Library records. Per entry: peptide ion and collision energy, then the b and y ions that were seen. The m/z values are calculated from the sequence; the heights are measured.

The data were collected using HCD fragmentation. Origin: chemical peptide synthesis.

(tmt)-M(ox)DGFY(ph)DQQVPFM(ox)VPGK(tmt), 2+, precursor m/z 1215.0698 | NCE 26
```
376.276 = 6 [y1]
377.206 = 6 [b1]
433.297 = 2 [y2]
492.233 = 35 [b2]
530.350 = 100 [y3]
549.254 = 2 [b3]
629.418 = 14 [y4]
696.322 = 4 [b4]
776.454 = 5 [y5]
923.522 = 2 [y6]
939.352 = 3 [b5]
1020.575 = 89 [y7]
1054.379 = 23 [b6]
1119.643 = 7 [y8]
1247.702 = 2 [y9]
1310.496 = 10 [b8]
1375.760 = 15 [y10]
1409.565 = 53 [b9]
1490.787 = 2 [y11]
1653.686 = 3 [b11]
1800.721 = 3 [b12]
1899.790 = 10 [b13]
1937.907 = 6 [y14]
```

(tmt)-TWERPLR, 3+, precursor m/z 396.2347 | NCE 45
```
175.119 = 100 [y1]
193.132 = 4 [y3^2]
271.182 = 23 [y4^2]
288.203 = 23 [y2]
331.218 = 49 [b1]
335.703 = 3 [y5^2]
385.256 = 54 [y3]
401.724 = 4 [b4^2]
428.743 = 3 [y6^2]
450.250 = 1 [b5^2]
517.297 = 17 [b2]
646.340 = 9 [b3]
```

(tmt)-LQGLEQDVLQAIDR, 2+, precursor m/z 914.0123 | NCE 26
```
175.119 = 100 [y1]
290.146 = 8 [y2]
343.254 = 45 [b1]
403.230 = 4 [y3]
471.313 = 31 [b2]
474.267 = 13 [y4]
528.334 = 8 [b3]
602.326 = 8 [y5]
641.418 = 20 [b4]
715.410 = 12 [y6]
742.889 = 7 [y13^2]
770.461 = 28 [b5]
814.478 = 69 [y7]
898.520 = 9 [b6]
929.505 = 9 [y8]
1013.547 = 70 [b7]
1057.564 = 23 [y9]
1112.615 = 20 [b8]
1186.606 = 19 [y10]
1225.699 = 14 [b9]
1299.690 = 5 [y11]
1353.758 = 13 [b10]
1356.712 = 26 [y12]
1424.795 = 6 [b11]
1484.770 = 26 [y13]
1537.879 = 7 [b12]
1652.906 = 60 [b13]
```

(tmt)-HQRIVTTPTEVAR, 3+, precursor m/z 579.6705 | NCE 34
```
175.119 = 100 [y1]
246.156 = 5 [y2]
248.147 = 3 [b2^2]
326.198 = 29 [b3^2]
336.687 = 12 [y6^2]
345.224 = 20 [y3]
367.229 = 16 [b1]
382.740 = 7 [b4^2]
387.211 = 2 [y7^2]
432.274 = 5 [b5^2]
474.267 = 10 [y4]
482.798 = 6 [b6^2]
487.269 = 3 [y9^2]
495.288 = 6 [b2]
533.322 = 23 [b7^2]
575.315 = 13 [y5]
632.372 = 19 [b9^2]
672.367 = 49 [y6]
685.891 = 6 [y12^2]
696.893 = 66 [b10^2]
746.428 = 12 [b11^2]
773.415 = 20 [y7]
781.946 = 19 [b12^2]
874.463 = 29 [y8]
973.531 = 21 [y9]
1086.615 = 17 [y10]
```

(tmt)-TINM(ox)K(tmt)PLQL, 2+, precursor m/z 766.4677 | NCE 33
```
260.160 = 12 [y2]
331.218 = 59 [b1]
444.302 = 42 [b2]
470.297 = 28 [y4]
531.823 = 58 [b5^2]
558.345 = 28 [b3]
580.349 = 8 [b6^2]
636.891 = 56 [b7^2]
700.920 = 100 [b8^2]
705.380 = 9 [b4]
827.555 = 23 [y5]
974.591 = 5 [y6]
1062.638 = 6 [b5]
1088.634 = 13 [y7]
1201.718 = 9 [y8]
```

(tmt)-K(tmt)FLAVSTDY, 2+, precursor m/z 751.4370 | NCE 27
```
182.081 = 2 [y1]
297.108 = 7 [y2]
398.156 = 2 [y3]
459.812 = 21 [b4^2]
485.188 = 4 [y4]
509.347 = 43 [b5^2]
552.863 = 23 [b6^2]
584.256 = 1 [y5]
587.428 = 3 [b1]
603.387 = 19 [b7^2]
655.293 = 1 [y6]
660.900 = 100 [b8^2]
734.497 = 2 [b2]
847.581 = 3 [b3]
918.618 = 5 [b4]
1017.686 = 6 [b5]
1104.718 = 3 [b6]
```

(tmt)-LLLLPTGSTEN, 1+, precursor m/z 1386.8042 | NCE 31
```
343.254 = 15 [b1]
456.338 = 37 [b2]
569.422 = 98 [b3]
682.506 = 100 [b4]
705.305 = 22 [y7]
779.559 = 1 [b5]
818.389 = 6 [y8]
880.607 = 6 [b6]
937.628 = 3 [b7]
1024.660 = 5 [b8]
1125.708 = 2 [b9]
1254.751 = 5 [b10]
```

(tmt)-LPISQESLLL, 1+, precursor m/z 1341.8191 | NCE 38
```
343.254 = 100 [b1]
440.307 = 21 [b2]
553.391 = 23 [b3]
640.423 = 17 [b4]
768.482 = 12 [b5]
897.524 = 20 [b6]
984.556 = 23 [b7]
999.572 = 1 [y9]
1097.640 = 8 [b8]
1210.724 = 3 [b9]
```

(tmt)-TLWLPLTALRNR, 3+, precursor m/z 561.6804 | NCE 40
```
175.119 = 27 [y1]
279.677 = 3 [y4^2]
289.162 = 7 [y2]
315.196 = 4 [y5^2]
331.218 = 30 [b1]
365.720 = 7 [y6^2]
444.302 = 92 [b2]
470.788 = 43 [y8^2]
527.330 = 8 [y9^2]
620.370 = 7 [y10^2]
629.384 = 10 [y5]
630.381 = 100 [b3]
676.912 = 6 [y11^2]
697.940 = 2 [b10^2]
730.432 = 12 [y6]
743.465 = 59 [b4]
754.961 = 5 [b11^2]
843.516 = 7 [y7]
940.569 = 34 [y8]
1053.653 = 5 [y9]
1054.650 = 3 [b7]
1352.816 = 2 [y11]
```

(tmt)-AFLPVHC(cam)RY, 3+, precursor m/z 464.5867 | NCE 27
```
182.081 = 2 [y1]
301.207 = 5 [b1]
318.140 = 29 [y4^2]
338.182 = 1 [y2]
367.674 = 1 [y5^2]
416.200 = 21 [y6^2]
447.774 = 4 [b6^2]
448.276 = 45 [b2]
498.213 = 26 [y3]
561.360 = 100 [b3]
635.272 = 76 [y4]
658.413 = 3 [b4]
734.340 = 21 [y5]
757.481 = 26 [b5]
831.393 = 27 [y6]
```

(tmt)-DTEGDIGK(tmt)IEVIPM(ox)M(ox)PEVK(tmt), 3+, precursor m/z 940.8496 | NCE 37
```
345.197 = 14 [b1]
351.223 = 4 [y4^2]
376.276 = 30 [y1]
446.245 = 4 [b2]
475.344 = 18 [y2]
498.259 = 1 [y6^2]
546.785 = 7 [y7^2]
575.287 = 8 [b3]
604.387 = 3 [y3]
632.309 = 2 [b4]
637.853 = 26 [b8^2]
694.395 = 19 [b9^2]
701.440 = 48 [y4]
747.336 = 33 [b5]
758.917 = 100 [b10^2]
808.451 = 86 [b11^2]
848.475 = 4 [y5]
860.420 = 6 [b6]
864.993 = 67 [b12^2]
913.519 = 3 [b13^2]
917.441 = 3 [b7]
1092.563 = 5 [y7]
1274.699 = 2 [b8]
1387.783 = 2 [b9]
1516.826 = 3 [b10]
1615.894 = 2 [b11]
1728.978 = 1 [b12]
```

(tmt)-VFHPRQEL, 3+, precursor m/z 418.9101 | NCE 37
```
132.102 = 9 [y1]
307.187 = 4 [b3^2]
321.682 = 1 [y5^2]
329.239 = 94 [b1]
389.203 = 1 [y3]
433.764 = 9 [b5^2]
476.307 = 100 [b2]
497.793 = 2 [b6^2]
545.304 = 7 [y4]
562.314 = 3 [b7^2]
613.366 = 12 [b3]
642.357 = 58 [y5]
779.416 = 1 [y6]
```

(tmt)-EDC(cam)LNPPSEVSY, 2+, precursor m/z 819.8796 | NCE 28
```
182.081 = 2 [y1]
269.113 = 8 [y2]
368.182 = 2 [y3]
474.240 = 2 [b2]
634.270 = 3 [b3]
681.309 = 2 [y6]
747.354 = 10 [b4]
778.362 = 38 [y7]
861.397 = 100 [b5]
958.450 = 2 [b6]
1142.535 = 2 [b8]
1271.578 = 5 [b9]
1370.646 = 3 [b10]
```